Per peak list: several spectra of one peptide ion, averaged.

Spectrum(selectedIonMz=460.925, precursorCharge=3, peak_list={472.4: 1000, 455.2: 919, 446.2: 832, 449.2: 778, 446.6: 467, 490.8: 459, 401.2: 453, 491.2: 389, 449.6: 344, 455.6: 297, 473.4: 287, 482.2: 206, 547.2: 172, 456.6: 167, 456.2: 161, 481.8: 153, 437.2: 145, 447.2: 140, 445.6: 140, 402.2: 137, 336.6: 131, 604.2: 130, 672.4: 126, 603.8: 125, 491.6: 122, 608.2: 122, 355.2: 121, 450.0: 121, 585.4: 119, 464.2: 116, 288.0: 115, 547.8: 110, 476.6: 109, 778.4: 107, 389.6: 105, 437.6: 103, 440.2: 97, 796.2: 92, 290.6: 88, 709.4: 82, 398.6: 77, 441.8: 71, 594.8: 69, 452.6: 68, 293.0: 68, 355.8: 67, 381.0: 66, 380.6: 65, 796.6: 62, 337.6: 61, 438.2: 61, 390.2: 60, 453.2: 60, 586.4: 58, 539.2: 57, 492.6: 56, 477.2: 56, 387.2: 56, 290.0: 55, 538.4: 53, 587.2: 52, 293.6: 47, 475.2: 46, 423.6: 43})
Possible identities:
#1 NHQDITSIAILR (confidence 0.99)
Modifications: none
Elemental formula: C59H101N19O19
Intensity explained: 40%
What each peak is:
* 288.0 = y2
* 336.6 = y6++
* 355.2 = b6++
* 387.2 = y7++
* 401.2 = y3
* 402.2 = y3 isotope
* 446.2 = b8-H2O++
* 472.4 = y4
* 473.4 = y4 isotope
* 477.2 = b4-H2O
* 490.8 = b9++
* 547.2 = b10++
* 585.4 = y5
* 586.4 = y5 isotope
* 603.8 = b11++
* 608.2 = b5
* 672.4 = y6
* 709.4 = b6
* 796.2 = b7

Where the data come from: Organism: Danio rerio. Ion dissociation was performed by CID. Low-resolution MS/MS; allow 0.5 m/z on fragment masses.